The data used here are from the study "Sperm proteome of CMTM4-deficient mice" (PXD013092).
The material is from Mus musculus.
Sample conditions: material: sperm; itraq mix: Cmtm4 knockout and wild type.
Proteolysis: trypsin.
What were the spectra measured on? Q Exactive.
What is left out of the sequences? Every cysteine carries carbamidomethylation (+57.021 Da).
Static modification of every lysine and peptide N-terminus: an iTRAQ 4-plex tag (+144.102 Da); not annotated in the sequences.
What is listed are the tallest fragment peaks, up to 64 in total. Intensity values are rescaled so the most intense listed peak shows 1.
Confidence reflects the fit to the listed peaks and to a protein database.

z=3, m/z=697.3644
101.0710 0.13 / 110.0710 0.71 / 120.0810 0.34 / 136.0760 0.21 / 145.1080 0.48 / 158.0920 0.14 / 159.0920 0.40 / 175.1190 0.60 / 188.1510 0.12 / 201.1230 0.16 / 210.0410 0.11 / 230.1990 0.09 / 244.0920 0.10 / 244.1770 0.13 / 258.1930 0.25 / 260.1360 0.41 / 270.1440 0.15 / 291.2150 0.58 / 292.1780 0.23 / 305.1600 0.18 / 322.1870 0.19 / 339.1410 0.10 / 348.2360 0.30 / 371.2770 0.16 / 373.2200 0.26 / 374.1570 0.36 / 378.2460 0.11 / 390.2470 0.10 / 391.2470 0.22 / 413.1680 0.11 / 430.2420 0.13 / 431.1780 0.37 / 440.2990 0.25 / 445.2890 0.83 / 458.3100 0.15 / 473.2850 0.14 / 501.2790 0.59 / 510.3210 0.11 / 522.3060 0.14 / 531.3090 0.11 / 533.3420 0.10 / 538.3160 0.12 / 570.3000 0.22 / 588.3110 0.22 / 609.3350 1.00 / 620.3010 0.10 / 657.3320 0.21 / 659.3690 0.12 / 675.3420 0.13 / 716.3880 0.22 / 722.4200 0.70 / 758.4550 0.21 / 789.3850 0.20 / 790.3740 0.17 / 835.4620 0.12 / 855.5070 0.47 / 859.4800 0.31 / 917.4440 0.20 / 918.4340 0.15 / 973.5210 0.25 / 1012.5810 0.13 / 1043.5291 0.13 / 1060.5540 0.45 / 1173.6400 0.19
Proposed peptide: DLQSSNQLSNHISSLFR (0.99)
Mods: only the fixed ones
Chemical formula: C86[13C]3H144N27[15N]O30
Calculated mass: 2089.0674 Da
Precursor mass error: +1.9 ppm
Bonds covered: 15 of 16
Neutral mass: 2089.071 Da
Assignments: 101.0710 imm. Q; 110.0710 imm. H; 120.0810 imm. F; 145.1080 tag ion; 158.0920 y1-NH3; 175.1190 y1; 201.1230 internal LS; 260.1360 b1; 305.1600 y2-NH3; 322.1870 y2; 339.1410 internal SNH; 373.2200 b2; 430.2420 y7^2+; 473.2850 a3; 501.2790 b3; 522.3060 y4; 570.3000 b4-H2O; 588.3110 b4; 609.3350 y5; 657.3320 b5-H2O; 675.3420 b5; 722.4200 y6; 789.3850 b6; 859.4800 y7; 917.4440 b7; 973.5210 y8; 1043.5291 y9-NH3; 1060.5540 y9; 1173.6400 y10